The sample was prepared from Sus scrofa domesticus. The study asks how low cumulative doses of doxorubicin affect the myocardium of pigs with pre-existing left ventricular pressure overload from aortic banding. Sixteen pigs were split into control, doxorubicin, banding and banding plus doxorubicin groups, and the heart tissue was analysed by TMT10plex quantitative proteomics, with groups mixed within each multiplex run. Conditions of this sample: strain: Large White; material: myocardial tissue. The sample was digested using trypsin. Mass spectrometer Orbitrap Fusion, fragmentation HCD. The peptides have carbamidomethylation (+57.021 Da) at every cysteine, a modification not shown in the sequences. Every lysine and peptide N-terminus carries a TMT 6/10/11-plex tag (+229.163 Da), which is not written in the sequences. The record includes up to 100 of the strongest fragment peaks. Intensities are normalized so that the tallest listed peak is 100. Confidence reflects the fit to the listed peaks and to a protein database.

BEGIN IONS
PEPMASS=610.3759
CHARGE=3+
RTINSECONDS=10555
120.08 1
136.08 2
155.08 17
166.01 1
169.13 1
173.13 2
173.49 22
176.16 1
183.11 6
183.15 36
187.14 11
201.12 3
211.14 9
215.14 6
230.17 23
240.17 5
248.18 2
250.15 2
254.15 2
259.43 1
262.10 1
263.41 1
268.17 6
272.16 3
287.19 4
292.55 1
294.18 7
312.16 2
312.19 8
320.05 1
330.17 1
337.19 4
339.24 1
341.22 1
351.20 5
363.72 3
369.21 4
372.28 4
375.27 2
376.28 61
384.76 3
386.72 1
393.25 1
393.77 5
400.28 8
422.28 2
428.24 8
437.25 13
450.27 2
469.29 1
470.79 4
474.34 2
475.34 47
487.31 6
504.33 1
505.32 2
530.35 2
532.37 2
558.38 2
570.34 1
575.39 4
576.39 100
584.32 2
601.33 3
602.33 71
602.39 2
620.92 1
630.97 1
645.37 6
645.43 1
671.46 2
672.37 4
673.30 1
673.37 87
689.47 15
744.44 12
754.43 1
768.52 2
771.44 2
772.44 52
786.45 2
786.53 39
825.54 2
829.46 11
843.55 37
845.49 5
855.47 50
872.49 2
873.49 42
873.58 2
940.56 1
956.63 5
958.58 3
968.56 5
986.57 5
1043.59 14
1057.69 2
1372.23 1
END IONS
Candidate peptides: {"GLSDAVTIGPITVK": "99%"}
Modifications: only the fixed ones | Calculated mass: 1828.1075 Da | Explained intensity: 86% | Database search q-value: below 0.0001 | Stretches of unproven order: none
Peak labels:
| m/z | ion |
|---|---|
| 376.28 | y1 |
| 475.34 | y2 |
| 576.39 | y3 |
| 689.47 | y4 |
| 786.53 | y5 |
| 393.77 | y5(2+) |
| 843.55 | y6 |
| 422.28 | y6(2+) |
| 956.63 | y7 |
| 1057.69 | y8 |
| 287.19 | b1 |
| 400.28 | b2 |
| 487.31 | b3 |
| 602.33 | b4 |
| 673.37 | b5 |
| 772.44 | b6 |
| 873.49 | b7 |
| 986.57 | b8 |
| 1043.59 | b9 |
| 558.38 | y3-H2O |
| 671.46 | y4-H2O |
| 768.52 | y5-H2O |
| 384.76 | y5-H2O(2+) |
| 825.54 | y6-H2O |
| 469.29 | b3-H2O |
| 584.32 | b4-H2O |
| 754.43 | b6-H2O |
| 855.47 | b7-H2O |
| 968.56 | b8-H2O |
| 372.28 | a2 |
| 645.37 | a5 |
| 744.44 | a6 |
| 845.49 | a7 |
| 958.58 | a8 |
| 155.08 | internal-GP |
| 173.13 | internal-LS-CO |
| 183.11 | internal-LS-H2O |
| 183.15 | internal-PI-CO |
| 187.14 | internal-TI-CO |
| 201.12 | internal-LS |
| 211.14 | internal-PI |
| 215.14 | internal-TI |
| 254.15 | internal-AVT-H2O |
| 268.17 | internal-IGP |
| 272.16 | internal-AVT |
| 294.18 | internal-PIT-H2O |
| 312.19 | internal-PIT |
| 369.21 | internal-TIGP |
| 230.17 | intact tag |